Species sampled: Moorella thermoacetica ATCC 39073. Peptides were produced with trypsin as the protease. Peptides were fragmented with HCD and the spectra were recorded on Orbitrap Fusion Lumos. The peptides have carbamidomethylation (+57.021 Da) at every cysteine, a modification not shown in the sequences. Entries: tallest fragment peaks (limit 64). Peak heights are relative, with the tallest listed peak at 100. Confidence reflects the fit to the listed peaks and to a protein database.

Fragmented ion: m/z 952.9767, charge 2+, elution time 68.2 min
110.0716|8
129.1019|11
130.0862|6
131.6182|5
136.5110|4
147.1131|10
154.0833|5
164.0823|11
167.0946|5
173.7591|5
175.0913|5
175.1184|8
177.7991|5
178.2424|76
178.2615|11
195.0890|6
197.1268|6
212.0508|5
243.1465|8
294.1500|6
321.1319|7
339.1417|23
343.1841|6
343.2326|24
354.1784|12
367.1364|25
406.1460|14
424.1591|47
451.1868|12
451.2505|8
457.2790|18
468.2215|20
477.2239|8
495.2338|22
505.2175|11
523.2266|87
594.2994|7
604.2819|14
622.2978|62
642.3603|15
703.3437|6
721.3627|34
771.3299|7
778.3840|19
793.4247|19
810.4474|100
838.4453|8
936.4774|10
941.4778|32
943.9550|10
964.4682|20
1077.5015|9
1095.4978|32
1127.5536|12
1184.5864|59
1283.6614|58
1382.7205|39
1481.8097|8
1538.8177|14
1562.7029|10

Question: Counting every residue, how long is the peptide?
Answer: Residue count: 19.

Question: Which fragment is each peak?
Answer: imm(H) = 110.0716 | y1-H2O = 129.1019 | y1-NH3 = 130.0862 | y1 = 147.1131 | GH-CO internal = 167.0946 | GH internal = 195.0890 | PV internal = 197.1268 | a4 = 339.1417 | y3 = 343.2326 | PAGQ internal = 354.1784 | b4 = 367.1364 | b5-H2O = 406.1460 | b5 = 424.1591 | y4 = 457.2790 | PAGQN internal = 468.2215 | a6 = 495.2338 | b6-H2O = 505.2175 | b6 = 523.2266 | a7 = 594.2994 | b7-H2O = 604.2819 | b7 = 622.2978 | y6 = 642.3603 | b8-H2O = 703.3437 | b8 = 721.3627 | b9 = 778.3840 | y8-NH3 = 793.4247 | y8 = 810.4474 | y16++ = 838.4453 | y9 = 941.4778 | precursor-H2O++ = 943.9550 | b10 = 964.4682 | b11-H2O = 1077.5015 | b11 = 1095.4978 | y10 = 1127.5536 | y11 = 1184.5864 | y12 = 1283.6614 | y13 = 1382.7205 | y14 = 1481.8097 | y15 = 1538.8177 | b16 = 1562.7029

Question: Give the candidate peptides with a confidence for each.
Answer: N[+0.9840]GGHGVVVGWMPAGQNPVK
Certainty: high, 98%

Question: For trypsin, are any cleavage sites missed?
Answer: Count: 0.

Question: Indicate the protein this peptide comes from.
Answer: Anaerobic dimethyl sulfoxide reductase, A subunit, DmsA/YnfE (Moth_1386, Q2RIP0), residues 417 to 435 (shared; other genes: 1).

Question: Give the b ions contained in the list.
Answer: b4, b5, b6, b7, b8, b9, b10, b11 and b16.